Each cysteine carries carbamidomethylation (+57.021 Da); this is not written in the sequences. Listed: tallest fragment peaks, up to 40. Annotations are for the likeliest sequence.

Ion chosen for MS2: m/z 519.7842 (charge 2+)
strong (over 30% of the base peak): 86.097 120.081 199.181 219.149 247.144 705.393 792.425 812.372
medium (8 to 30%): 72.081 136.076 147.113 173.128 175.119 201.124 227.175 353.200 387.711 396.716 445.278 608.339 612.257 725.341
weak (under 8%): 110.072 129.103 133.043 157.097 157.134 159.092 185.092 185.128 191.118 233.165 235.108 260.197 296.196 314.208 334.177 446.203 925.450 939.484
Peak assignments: 147.11 [y(1)], 260.20 [y(2)], 445.28 [y(4)], 608.34 [y(5)], 705.39 [y(6)], 353.20 [y(6)^2+], 792.43 [y(7)], 396.72 [y(7)^2+], 939.48 [y(8)], 247.14 [b(2)], 334.18 [b(3)], 129.10 [y(1)-H2O], 387.71 [y(7)-H2O^2+], 219.15 [a(2)], 157.10 [int(SP-CO)], 185.09 [int(SP)], 235.11 [int(FS)], 446.20 [int(PYGQ)], 72.08 [imm V], 86.10 [imm L/I], 120.08 [imm F], 136.08 [imm Y]
Best candidate: VFSPYGQLK
Confidence: 0.99
Modified residues: none; Molecular formula: C50H75N11O13; Calculated monoisotopic mass: 1037.5546 Da; Cleavages seen: 7 of 8; Protein's organism: Psylliodes chrysocephalus; Observed mass: 1037.554 Da
Likely also present: LISICNYR, charge 2, m/z 519.77; its peaks: 175.12 [y(1)], 227.18 [b(2)], 314.21 [b(3)], 612.26 [y(4)], 725.34 [y(5)], 812.37 [y(6)], 925.45 [y(7)]

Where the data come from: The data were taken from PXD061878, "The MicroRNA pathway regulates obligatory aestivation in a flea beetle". Species sampled: Psylliodes chrysocephalus. Experimental condition: material: whole body, adult females (pool of 4). Protease used: trypsin. The instrument in this experiment was Q Exactive; ions were fragmented by HCD.